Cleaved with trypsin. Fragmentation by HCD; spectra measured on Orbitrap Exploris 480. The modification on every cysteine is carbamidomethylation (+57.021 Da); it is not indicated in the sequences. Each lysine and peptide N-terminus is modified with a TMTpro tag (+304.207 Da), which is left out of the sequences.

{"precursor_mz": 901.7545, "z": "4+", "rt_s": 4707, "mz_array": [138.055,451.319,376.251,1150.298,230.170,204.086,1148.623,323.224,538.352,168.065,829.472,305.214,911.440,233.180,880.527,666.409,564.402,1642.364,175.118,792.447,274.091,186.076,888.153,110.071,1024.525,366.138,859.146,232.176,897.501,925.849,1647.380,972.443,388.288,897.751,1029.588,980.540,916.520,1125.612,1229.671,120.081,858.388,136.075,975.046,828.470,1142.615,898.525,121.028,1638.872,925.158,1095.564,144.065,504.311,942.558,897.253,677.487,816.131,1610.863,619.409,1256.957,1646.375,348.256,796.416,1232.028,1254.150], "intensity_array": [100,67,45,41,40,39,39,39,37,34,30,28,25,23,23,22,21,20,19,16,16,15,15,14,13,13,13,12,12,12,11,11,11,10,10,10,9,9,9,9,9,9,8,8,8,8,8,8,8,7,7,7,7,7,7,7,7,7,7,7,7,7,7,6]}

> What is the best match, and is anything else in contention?
AQYEDIAQKSKAEAESLYQSK
Estimated probability: 99%
Other candidates: none

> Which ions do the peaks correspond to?
- 136.075: immonium Y
- 305.214: intact tag
- 348.256: a1
- 376.251: b1
- 451.319: y1
- 504.311: b2
- 538.352: y2
- 666.409: y3
- 792.447: b13+++
- 796.416: b4
- 816.131: b14+++
- 828.470: b9++
- 829.472: y4
- 859.146: b15+++
- 888.153: b16+++
- 897.253: parent-H2O++++
- 897.501: parent-NH3++++
- 897.751: parent-NH3++++ 13C
- 898.525: y16+++
- 911.440: b5
- 925.849: b17+++
- 942.558: y5
- 975.046: y12++
- 1024.525: b6
- 1029.588: y6
- 1095.564: b7
- 1229.671: y8